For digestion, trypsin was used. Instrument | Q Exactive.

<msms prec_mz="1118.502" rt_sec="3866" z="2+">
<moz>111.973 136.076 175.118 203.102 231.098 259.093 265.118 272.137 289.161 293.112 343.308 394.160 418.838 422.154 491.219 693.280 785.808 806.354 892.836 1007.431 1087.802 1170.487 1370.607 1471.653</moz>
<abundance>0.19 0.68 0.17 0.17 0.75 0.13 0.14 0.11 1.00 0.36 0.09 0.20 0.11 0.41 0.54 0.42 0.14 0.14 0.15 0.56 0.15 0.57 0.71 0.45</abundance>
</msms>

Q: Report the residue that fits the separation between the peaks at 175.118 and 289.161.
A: A difference of 114.043 is observed; it matches asparagine (N), residue mass 114.043.

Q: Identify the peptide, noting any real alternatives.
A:
1) TEYEELTSLYNSLSDSDNR: very high

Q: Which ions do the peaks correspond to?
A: {"y1": 175.118, "y2": 289.161, "y4": 491.219, "y6": 693.280, "y7": 806.354, "y9": 1007.431, "y10": 1170.487, "y12": 1370.607, "y13": 1471.653, "b2": 231.098, "b3": 394.160, "y2-17": 272.137, "a2": 203.102, "internal-EE": 259.093, "internal-EY-28": 265.118, "internal-EY": 293.112, "internal-EYE": 422.154, "imm Y": 136.076}

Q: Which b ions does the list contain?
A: b2 and b3.

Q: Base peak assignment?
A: m/z 289.161 is y2: the last 2 residues (NR), charge 1+.

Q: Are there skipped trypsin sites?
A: It has none.

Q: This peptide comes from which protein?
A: Uncharacterized protein (TPE_2770, S5ZRC1, Treponema pedis), residues 203 to 221.